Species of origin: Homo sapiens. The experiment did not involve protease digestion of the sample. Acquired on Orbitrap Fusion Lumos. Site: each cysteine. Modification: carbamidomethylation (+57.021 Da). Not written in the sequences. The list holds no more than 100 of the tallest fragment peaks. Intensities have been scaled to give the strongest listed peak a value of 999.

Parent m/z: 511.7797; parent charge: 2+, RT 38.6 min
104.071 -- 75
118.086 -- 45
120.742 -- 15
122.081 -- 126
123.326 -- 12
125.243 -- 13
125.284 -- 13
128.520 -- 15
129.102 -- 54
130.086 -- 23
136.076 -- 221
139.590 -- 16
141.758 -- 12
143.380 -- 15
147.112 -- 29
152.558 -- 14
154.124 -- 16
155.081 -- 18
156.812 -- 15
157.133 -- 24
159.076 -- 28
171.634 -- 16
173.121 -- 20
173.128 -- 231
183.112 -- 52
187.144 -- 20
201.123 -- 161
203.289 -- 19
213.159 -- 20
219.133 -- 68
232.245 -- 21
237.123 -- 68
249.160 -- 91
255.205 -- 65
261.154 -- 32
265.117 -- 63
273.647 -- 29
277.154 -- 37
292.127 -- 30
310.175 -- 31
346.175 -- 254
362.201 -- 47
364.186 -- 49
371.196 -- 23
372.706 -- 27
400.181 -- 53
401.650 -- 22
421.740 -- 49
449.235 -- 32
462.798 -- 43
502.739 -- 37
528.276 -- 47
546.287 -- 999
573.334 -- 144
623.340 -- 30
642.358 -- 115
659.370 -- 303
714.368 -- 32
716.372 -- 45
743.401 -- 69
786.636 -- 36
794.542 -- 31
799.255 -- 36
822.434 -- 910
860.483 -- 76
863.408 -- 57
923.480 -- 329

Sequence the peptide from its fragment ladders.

Precursor: m/z 511.7797; charge: 2+; neutral mass: 1021.545 Da.

Start at 19.018 (water plus a proton) and follow the y series from the C-terminus:
y1 147.112: +128.094 = K
y3 362.201: +215.089 = a gap, perhaps N + T, or Q + S
y4 449.235: +87.034 = S
y5 546.287: +97.052 = P
y6 659.370: +113.083 = L/I
y7 822.434: +163.064 = Y
y8 923.480: +101.046 = T
From the end of the y ladder to the whole peptide (MH+): 99.07 = V

b series, read from the N-terminus, starting from a proton (1.007):
b2 201.123: +200.116 = a gap, perhaps L/I + S, or T + V
b3 364.186: +163.063 = Y

These steps get as far as VTYLPS<215.089>K, leaving the gaps open. I and L are not distinguished.

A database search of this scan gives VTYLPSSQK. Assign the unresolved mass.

215.089: SQ, 215.091 by calculation
The peptide's calculated mass is 1021.544 Da.

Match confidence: 99%
Peaks accounted for: {"y1-18": 129.102, "y1-17": 130.086, "immonium Y": 136.076, "y1": 147.112, "a2": 173.128, "b2-18": 183.112, "b2": 201.123, "internal-TY-28": 237.123, "internal-YL-28": 249.160, "internal-TY": 265.117, "y5^2+": 273.647, "internal-YL": 277.154, "b3-18": 346.175, "y3": 362.201, "b3": 364.186, "internal-PSSQ": 400.181, "y4": 449.235, "y5-18": 528.276, "y5": 546.287, "y6": 659.370, "y7": 822.434, "y8": 923.480}